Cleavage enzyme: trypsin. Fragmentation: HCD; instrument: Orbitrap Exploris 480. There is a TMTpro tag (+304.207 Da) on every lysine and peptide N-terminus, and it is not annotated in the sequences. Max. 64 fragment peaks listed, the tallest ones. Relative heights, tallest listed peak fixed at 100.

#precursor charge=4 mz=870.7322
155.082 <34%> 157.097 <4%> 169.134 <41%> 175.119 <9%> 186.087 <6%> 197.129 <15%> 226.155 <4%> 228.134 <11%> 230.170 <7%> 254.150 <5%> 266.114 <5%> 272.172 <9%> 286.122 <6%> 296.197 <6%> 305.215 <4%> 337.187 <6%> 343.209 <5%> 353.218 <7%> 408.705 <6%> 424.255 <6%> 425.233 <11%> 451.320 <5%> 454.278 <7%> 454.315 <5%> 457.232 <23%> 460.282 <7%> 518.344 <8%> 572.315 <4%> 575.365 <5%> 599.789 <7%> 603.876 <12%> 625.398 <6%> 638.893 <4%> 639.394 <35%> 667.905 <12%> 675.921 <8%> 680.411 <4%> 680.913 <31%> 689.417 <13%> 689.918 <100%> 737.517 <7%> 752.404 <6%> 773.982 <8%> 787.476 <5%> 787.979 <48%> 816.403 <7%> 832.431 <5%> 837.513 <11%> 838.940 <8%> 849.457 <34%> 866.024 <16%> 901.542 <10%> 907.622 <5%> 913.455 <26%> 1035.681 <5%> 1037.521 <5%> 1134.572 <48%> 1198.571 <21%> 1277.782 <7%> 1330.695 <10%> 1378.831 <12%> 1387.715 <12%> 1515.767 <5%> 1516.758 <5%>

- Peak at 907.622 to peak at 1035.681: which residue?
  A gap of 128.059 fits glutamine (Q), residue mass 128.059.

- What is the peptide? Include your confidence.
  {"KAVQGGGATPVVGAVQGPVPGMPPM[Oxidation]TQAPR": "99%"}

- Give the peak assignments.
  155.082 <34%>[internal-GP] 157.097 <4%>[internal-VG] 169.134 <41%>[internal-PV-CO] 175.119 <9%>[y1] 186.087 <6%>[internal-QG] 197.129 <15%>[internal-PV] 226.155 <4%>[none] 228.134 <11%>[internal-VQ] 230.170 <7%>[none] 254.150 <5%>[internal-GPV] 266.114 <5%>[none] 272.172 <9%>[y2] 286.122 <6%>[internal-PGM] 296.197 <6%>[internal-PVV] 305.215 <4%>[tag ion] 337.187 <6%>[none] 343.209 <5%>[y3] 353.218 <7%>[internal-PVVG] 408.705 <6%>[y7²⁺] 424.255 <6%>[internal-PVVGA] 425.233 <11%>[y8-CH4SO²⁺] 451.320 <5%>[none] 454.278 <7%>[none] 454.315 <5%>[b3²⁺] 457.232 <23%>[y8²⁺] 460.282 <7%>[none] 518.344 <8%>[b4²⁺] 572.315 <4%>[y5] 575.365 <5%>[b6²⁺] 599.789 <7%>[y11²⁺] 603.876 <12%>[b7²⁺] 625.398 <6%>[none] 638.893 <4%>[none] 639.394 <35%>[b8²⁺] 667.905 <12%>[none] 675.921 <8%>[none] 680.411 <4%>[none] 680.913 <31%>[b9-H2O²⁺] 689.417 <13%>[none] 689.918 <100%>[b9²⁺] 737.517 <7%>[b1] 752.404 <6%>[y7-CH4SO] 773.982 <8%>[none] 787.476 <5%>[none] 787.979 <48%>[b11²⁺] 816.403 <7%>[y7] 832.431 <5%>[none] 837.513 <11%>[b12²⁺] 838.940 <8%>[none] 849.457 <34%>[y8-CH4SO] 866.024 <16%>[b13²⁺] 901.542 <10%>[b14²⁺] 907.622 <5%>[b3] 913.455 <26%>[y8] 1035.681 <5%>[b4] 1037.521 <5%>[y10-CH4SO] 1134.572 <48%>[y11-CH4SO] 1198.571 <21%>[y11] 1277.782 <7%>[b8] 1330.695 <10%>[y13-CH4SO] 1378.831 <12%>[b9] 1387.715 <12%>[y14-CH4SO] 1515.767 <5%>[y15-CH4SO] 1516.758 <5%>[y15-CH4SO 13C]

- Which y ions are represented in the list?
  y1, y2, y3, y5, y7, y8 and y11.